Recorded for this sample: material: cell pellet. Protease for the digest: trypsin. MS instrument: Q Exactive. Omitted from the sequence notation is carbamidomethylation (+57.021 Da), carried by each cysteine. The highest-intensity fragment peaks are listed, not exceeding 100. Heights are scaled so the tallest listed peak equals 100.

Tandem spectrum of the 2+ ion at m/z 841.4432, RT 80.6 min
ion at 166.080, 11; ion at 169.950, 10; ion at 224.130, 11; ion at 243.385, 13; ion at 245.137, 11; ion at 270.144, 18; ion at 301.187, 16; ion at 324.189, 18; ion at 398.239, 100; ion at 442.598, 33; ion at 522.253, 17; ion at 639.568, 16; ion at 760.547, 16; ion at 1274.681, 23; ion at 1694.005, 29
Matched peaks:
* 301.19 = y3
* 398.24 = y4
* 324.19 = b3
* 522.25 = b5-H2O
Peptide call: [-17.0265]-QVLESGIDIFAQPPGK [60%]
Neutral mass: 1680.872 Da